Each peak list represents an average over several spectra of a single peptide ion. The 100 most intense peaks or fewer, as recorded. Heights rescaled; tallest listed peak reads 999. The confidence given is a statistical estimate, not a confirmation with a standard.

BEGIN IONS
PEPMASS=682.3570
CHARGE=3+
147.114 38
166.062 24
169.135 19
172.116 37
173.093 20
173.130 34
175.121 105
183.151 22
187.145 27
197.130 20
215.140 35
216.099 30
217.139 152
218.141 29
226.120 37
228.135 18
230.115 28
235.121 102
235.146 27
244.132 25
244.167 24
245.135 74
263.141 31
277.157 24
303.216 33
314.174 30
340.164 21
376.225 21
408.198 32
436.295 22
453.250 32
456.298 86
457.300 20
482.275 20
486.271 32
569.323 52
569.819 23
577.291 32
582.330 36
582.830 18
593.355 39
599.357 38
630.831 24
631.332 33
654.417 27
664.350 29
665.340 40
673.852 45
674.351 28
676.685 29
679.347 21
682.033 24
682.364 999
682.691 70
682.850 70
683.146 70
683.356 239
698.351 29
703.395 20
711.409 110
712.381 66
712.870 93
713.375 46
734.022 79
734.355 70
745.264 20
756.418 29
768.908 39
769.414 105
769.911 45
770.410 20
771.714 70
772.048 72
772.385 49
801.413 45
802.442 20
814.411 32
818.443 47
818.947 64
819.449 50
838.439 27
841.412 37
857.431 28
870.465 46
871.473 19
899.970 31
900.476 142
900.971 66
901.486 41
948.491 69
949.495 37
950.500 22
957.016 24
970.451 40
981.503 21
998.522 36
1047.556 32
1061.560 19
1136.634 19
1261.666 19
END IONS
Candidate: TEREALTFVQNYHPALR 99%
Mods: none | Elemental formula: C91H141N27O27 | Share of listed intensity explained: 33% | Bonds covered: 8 of 16 | Source protein: 5-amino-6-(5-phospho-D-ribitylamino)uracil phosphatase YigB (yigB, P0ADP0) | Order not shown by the fragments: T1-T7, P14-L16
Assigned peaks: 682.364 [p^3] | 175.121 [y1] | 456.298 [y4] | 682.691 [p^3 iso1] | 948.491 [b8] | 870.465 [y7] | 801.413 [b7] | 593.355 [y5] | 949.495 [b8 iso1] | 998.522 [y8] | 1047.556 [b9] | 756.418 [y6] | 664.350 [y11-H2O^2] | 676.685 [p-NH3^3] | 950.500 [b8 iso2] | 981.503 [y8-NH3] | 457.300 [y4 iso1] | 871.473 [y7 iso1]

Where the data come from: The sample derives from Escherichia coli. The fragmentation method was HCD.